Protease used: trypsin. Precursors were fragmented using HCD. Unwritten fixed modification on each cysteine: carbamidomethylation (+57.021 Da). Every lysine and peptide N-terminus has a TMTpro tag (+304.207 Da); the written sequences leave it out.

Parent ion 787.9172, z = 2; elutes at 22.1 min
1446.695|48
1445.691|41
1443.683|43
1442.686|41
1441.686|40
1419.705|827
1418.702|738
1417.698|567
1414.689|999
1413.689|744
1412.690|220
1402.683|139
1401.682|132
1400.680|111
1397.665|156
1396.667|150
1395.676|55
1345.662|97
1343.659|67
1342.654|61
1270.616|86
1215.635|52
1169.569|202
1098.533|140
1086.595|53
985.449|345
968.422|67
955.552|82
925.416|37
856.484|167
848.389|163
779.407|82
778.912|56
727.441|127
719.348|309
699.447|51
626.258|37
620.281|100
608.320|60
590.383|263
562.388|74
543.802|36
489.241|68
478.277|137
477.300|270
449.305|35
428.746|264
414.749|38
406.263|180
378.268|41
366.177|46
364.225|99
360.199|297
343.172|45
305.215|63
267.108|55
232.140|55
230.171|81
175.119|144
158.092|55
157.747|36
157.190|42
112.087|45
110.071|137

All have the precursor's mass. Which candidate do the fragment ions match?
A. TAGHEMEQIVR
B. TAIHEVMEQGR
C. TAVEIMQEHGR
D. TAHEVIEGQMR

Which one? B, TAIHEVMEQGR. b and y ions matched in the spectrum: 5 for A, 22 for B, 6 for C and 8 for D.

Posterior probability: 99%
Fragment matches:
| m/z | ion |
|---|---|
| 175.12 | y1 |
| 232.14 | y2 |
| 360.20 | y3 |
| 489.24 | y4 |
| 620.28 | y5 |
| 719.35 | y6 |
| 848.39 | y7 |
| 985.45 | y8 |
| 1098.53 | y9 |
| 1169.57 | y10 |
| 406.26 | b1 |
| 477.30 | b2 |
| 590.38 | b3 |
| 727.44 | b4 |
| 856.48 | b5 |
| 428.75 | b5²⁺ |
| 955.55 | b6 |
| 478.28 | b6²⁺ |
| 1086.60 | b7 |
| 543.80 | b7²⁺ |
| 1215.64 | b8 |
| 608.32 | b8²⁺ |
| 158.09 | y1-NH3 |
| 343.17 | y3-NH3 |
| 968.42 | y8-NH3 |
| 378.27 | a1 |
| 449.31 | a2 |
| 562.39 | a3 |
| 699.45 | a4 |
| 778.91 | parent-H2O²⁺ |
| 779.41 | parent-NH3²⁺ |
| 267.11 | internal HE |
| 366.18 | internal HEV |
| 110.07 | imm(H) |
| 112.09 | imm(R-NH3) |
| 305.22 | intact tag |